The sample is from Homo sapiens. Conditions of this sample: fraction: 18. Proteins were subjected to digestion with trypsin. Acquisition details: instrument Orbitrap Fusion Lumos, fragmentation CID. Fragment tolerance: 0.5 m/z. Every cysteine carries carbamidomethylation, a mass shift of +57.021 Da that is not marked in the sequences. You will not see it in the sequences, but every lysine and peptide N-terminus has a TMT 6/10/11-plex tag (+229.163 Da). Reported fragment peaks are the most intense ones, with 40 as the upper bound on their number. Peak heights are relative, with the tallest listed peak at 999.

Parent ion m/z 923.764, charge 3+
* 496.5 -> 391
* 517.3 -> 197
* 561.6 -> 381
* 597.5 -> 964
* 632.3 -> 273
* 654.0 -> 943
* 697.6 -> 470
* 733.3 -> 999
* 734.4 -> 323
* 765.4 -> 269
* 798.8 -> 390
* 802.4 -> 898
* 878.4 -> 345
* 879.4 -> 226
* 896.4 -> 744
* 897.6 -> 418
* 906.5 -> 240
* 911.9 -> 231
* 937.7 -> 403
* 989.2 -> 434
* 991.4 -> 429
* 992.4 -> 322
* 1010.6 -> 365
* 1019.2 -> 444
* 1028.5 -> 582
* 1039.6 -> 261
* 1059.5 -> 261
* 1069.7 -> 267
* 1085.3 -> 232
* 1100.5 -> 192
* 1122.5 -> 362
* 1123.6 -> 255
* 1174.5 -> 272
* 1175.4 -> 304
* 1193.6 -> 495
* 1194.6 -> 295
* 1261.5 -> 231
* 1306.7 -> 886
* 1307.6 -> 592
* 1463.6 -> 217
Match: EYNELLMAISDSDYYTDDINR (99%)
Mods: only the fixed ones
Molecular formula: C117[13C]4H182N27[15N]O44S
Calculated mass: 2768.2690 Da
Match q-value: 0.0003
From protein: Exostosin-2 (EXT2, Q93063)
Protein positions: 129-149
Species: Homo sapiens
Measured neutral mass: 2768.270 Da
Marked peaks:
* 496.5 -> 391 (?)
* 517.3 -> 197 (y4)
* 561.6 -> 381 (?)
* 597.5 -> 964 (?)
* 632.3 -> 273 (y5)
* 654.0 -> 943 (?)
* 697.6 -> 470 (b10++)
* 733.3 -> 999 (y6)
* 734.4 -> 323 (y6 iso1)
* 765.4 -> 269 (b4)
* 798.8 -> 390 (b12++)
* 802.4 -> 898 (?)
* 878.4 -> 345 (b5)
* 879.4 -> 226 (b5 iso1)
* 896.4 -> 744 (y7)
* 897.6 -> 418 (y7 iso1)
* 906.5 -> 240 (?)
* 911.9 -> 231 (?)
* 937.7 -> 403 (b14++)
* 989.2 -> 434 (?)
* 991.4 -> 429 (b6)
* 992.4 -> 322 (b6 iso1)
* 1010.6 -> 365 (?)
* 1019.2 -> 444 (b15++)
* 1028.5 -> 582 (?)
* 1039.6 -> 261 (?)
* 1059.5 -> 261 (y8)
* 1069.7 -> 267 (b16++)
* 1085.3 -> 232 (?)
* 1100.5 -> 192 (?)
* 1122.5 -> 362 (b7)
* 1123.6 -> 255 (b7 iso1)
* 1174.5 -> 272 (y9)
* 1175.4 -> 304 (b18-H2O++)
* 1193.6 -> 495 (b8)
* 1194.6 -> 295 (b8 iso1)
* 1261.5 -> 231 (y10)
* 1306.7 -> 886 (b9)
* 1307.6 -> 592 (b9 iso1)
* 1463.6 -> 217 (y12)